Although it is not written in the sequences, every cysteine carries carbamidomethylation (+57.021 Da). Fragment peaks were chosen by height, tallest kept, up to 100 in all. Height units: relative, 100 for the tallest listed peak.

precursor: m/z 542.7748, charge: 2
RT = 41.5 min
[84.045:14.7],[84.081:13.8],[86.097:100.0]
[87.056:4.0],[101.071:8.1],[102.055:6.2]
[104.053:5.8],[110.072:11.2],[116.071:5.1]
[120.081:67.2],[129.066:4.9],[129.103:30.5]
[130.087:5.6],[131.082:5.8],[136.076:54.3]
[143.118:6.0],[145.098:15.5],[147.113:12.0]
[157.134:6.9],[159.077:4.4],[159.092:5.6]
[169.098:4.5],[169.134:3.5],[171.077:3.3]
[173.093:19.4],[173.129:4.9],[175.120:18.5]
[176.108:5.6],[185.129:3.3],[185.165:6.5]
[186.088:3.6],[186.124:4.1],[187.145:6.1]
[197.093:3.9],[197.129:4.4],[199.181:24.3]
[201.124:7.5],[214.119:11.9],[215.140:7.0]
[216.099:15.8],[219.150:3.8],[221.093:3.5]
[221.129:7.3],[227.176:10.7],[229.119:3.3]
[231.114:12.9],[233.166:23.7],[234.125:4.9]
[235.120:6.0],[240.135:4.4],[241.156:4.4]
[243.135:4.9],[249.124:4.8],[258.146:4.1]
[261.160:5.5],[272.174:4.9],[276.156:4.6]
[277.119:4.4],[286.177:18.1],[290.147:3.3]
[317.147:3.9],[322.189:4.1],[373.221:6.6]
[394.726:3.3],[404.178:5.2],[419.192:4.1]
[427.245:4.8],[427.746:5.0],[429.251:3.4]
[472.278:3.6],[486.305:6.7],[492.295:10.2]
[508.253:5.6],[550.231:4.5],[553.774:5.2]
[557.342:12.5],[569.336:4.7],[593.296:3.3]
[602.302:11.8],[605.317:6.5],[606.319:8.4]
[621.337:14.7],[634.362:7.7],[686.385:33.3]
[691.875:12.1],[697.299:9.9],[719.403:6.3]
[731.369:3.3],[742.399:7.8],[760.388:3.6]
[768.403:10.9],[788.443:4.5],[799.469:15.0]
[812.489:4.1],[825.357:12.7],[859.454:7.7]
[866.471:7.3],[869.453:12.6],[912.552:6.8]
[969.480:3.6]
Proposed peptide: TNTFEAVFR
Estimated confidence: almost certain, 99%
Mass error: +0.1 ppm
Matched intensity: 18%
Bond coverage: 6 of 8
Neutral mass: 1083.535 Da
Order taken from the database: T1-N2, A6-V7
Fragment annotation: 84.045: E-H2O immonium; 87.056: N immonium; 102.055: E immonium; 120.081: F immonium; 175.120: y1; 216.099: b2; 317.147: b3; 322.189: y2; 492.295: y4; 621.337: y5; 768.403: y6; 869.453: y7
Probably co-isolated: TALIEAITPR, charge 2, m/z 542.82; its peaks: 173.093: b2; 272.174: y2; 286.177: b3; 373.221: y3; 486.305: y4; 557.342: y5; 686.385: y6; 799.469: y7; 912.552: y8

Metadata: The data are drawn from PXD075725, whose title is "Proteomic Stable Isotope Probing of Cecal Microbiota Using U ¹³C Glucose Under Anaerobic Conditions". Sample conditions: organism: mouse cecal microbiota; treatment: 100% U-13C glucose labelling; medium: deoxygenated M9 medium with 0.3 g/L sodium thioglycolate; setting: anaerobic incubation. Digestion was done with trypsin. Recorded with HCD fragmentation (instrument: Orbitrap Fusion Lumos).